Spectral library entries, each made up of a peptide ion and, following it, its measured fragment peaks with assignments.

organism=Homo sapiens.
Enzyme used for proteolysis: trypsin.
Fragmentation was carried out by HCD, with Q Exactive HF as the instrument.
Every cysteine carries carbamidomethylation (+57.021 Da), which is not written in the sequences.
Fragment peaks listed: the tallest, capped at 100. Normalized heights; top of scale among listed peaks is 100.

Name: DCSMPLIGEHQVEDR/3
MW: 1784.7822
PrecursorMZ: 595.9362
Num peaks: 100
110.072 8 immonium H
115.051 2
116.017 2
117.102 2
120.081 3
129.110 65
133.043 2 immonium C(cam)
133.061 23
136.076 6
141.066 2
143.081 4
146.137 3
156.078 4
158.092 2 y1-NH3
159.077 5
169.134 2
171.113 2
171.149 2
175.119 21 y1
183.149 15
185.055 5
187.108 8
188.139 9
191.085 3
199.180 3
211.144 18
214.126 2
215.103 7
223.275 2
226.119 2
227.176 3
228.142 14
231.153 19
235.119 2
246.153 11
248.070 5 a2
249.164 3
253.129 5
254.077 13
259.038 3
259.221 5
260.107 2
267.110 2
272.088 16
272.135 3 y2-H2O
276.065 10 b2
285.164 2
287.216 3
289.162 6
290.145 7 y2
302.191 4
303.174 21
320.201 15
324.228 3 int. PLI
328.186 3
342.188 3
344.237 19
345.086 7 b3-H2O
363.098 9 b3
392.190 3 y6++
400.196 2
404.226 2
417.219 4
419.189 2 y3
432.282 2
458.287 5
476.298 19
485.221 5 y8++
488.259 4
497.253 2
510.295 2 int. PLIGE
518.256 4 y4
541.765 11 y9++
545.280 16
577.351 5
585.273 5
586.816 2
598.303 5 y10++
602.300 100
646.314 5 y5
646.833 23 y11++
698.352 4
715.384 68
750.475 7
783.374 11 y6
844.521 2
845.543 2
863.561 6
870.443 3
888.507 6
889.529 4
912.419 3 y7
933.405 3
945.531 16
969.437 25 y8
976.642 3
993.493 2
1082.521 12 y9
1195.607 3 y10
1292.653 4 y11
P(correct): 99%